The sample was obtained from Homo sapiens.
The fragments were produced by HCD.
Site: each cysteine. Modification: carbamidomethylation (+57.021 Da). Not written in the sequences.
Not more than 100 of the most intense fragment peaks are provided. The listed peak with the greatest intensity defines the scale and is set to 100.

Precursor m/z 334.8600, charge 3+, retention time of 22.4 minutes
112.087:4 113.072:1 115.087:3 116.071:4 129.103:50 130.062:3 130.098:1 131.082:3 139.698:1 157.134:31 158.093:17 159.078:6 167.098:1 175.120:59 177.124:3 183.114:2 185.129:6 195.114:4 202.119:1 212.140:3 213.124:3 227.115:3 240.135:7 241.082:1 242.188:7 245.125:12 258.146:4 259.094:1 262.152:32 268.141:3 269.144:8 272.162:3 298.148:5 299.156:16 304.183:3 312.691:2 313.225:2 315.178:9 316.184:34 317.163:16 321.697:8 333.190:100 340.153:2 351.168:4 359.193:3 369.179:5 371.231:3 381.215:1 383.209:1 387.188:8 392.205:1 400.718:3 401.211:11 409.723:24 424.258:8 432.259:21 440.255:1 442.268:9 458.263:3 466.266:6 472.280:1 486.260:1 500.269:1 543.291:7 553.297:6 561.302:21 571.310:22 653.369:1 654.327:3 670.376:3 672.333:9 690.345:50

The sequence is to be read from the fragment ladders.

For precursor m/z 334.8600 and charge 3+: neutral mass 1001.558 Da.

y series read C-terminus first; origin at water plus a proton (19.018):
y1 175.120: +156.102 = R
y2 262.152: +87.032 = S
y3 333.190: +71.038 = A
y4 432.259: +99.069 = V
y5 561.302: +129.043 = E
y6 690.345: +129.043 = E
What is left from the last y ion to MH+: 312.22 = a gap consistent with R + R

From a start of one proton (1.007), the b ions read from the N-terminal end:
b2 185.129: +184.122 = a gap that fits A + L/I (order open)
b3 313.225: +128.096 = K
b4 442.268: +129.043 = E
b5 571.310: +129.042 = E
b6 670.376: +99.066 = V
Taking water and the last b ion from MH+ leaves 314.18 = a gap that fits K + W (order open)

Together the steps give [gap 184.122]KEEVASR, with each open stretch written as its mass.

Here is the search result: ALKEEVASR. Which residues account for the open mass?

184.122 = AL (calculated 184.121)
The whole peptide comes to 1001.551 Da, against 1001.558 measured.

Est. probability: 99%
Explained peaks: 112.087 imm(R-NH3); 131.082 internal AS-CO; 157.134 a2; 158.093 y1-NH3; 159.078 internal AS; 167.098 y3^2; 175.120 y1; 185.129 b2; 213.124 b4-NH3^2; 240.135 internal KE-H2O; 241.082 internal EE-H2O; 242.188 internal LK; 245.125 y2-NH3; 258.146 internal KE; 259.094 internal EE; 262.152 y2; 313.225 b3; 315.178 y3-H2O; 333.190 y3; 369.179 internal KEE-H2O; 371.231 internal LKE; 387.188 internal KEE; 400.718 y7-H2O^2; 401.211 y7-NH3^2; 409.723 y7^2; 424.258 b4-H2O; 432.259 y4; 442.268 b4; 466.266 y8^2; 486.260 internal KEEV; 543.291 y5-H2O; 553.297 b5-H2O; 561.302 y5; 571.310 b5; 670.376 b6; 672.333 y6-H2O; 690.345 y6